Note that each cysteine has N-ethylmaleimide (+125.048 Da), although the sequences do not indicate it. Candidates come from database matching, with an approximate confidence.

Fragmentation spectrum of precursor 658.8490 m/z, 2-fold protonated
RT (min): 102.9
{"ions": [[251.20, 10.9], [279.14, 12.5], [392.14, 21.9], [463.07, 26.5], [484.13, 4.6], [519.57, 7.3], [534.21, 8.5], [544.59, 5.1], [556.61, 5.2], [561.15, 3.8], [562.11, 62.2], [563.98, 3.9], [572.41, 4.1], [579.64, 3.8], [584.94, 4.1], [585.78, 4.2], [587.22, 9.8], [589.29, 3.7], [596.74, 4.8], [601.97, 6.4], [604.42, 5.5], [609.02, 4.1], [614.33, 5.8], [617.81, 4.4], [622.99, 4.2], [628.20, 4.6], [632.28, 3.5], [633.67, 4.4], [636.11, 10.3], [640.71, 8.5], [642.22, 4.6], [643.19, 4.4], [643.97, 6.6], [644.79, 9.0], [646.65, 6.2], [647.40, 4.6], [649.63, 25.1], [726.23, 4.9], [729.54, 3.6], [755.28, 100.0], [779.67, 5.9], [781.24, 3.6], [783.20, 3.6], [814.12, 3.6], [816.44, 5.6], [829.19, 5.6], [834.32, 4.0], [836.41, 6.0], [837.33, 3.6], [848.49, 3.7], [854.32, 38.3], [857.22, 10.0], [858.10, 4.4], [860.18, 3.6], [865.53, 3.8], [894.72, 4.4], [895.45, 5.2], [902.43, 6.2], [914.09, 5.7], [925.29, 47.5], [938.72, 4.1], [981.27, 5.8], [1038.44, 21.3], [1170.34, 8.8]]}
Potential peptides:
1) DYLAVPAVLCK [high]
Modifications: only the fixed ones | Theoretical neutral mass: 1315.6846 Da | Cleavages seen: 6 of 10 | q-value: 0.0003 | Observed mass: 1315.683 Da | Residues whose order the peaks leave open: D1-Y2, P6-A7, V8-C10
Assigned peaks:
* 279.14 = b_2
* 392.14 = b_3
* 463.07 = b_4
* 534.21 = a_5
* 562.11 = b_5
* 587.22 = y_4
* 649.63 = prec-H2O 2+
* 755.28 = y_6
* 854.32 = y_7
* 925.29 = y_8
* 1038.44 = y_9
* 1170.34 = b_10

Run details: Proteolysis was carried out with trypsin. Fragmentation was carried out by CID, with Orbitrap Fusion Lumos as the instrument. MS2 resolution: low (0.5 m/z tolerance).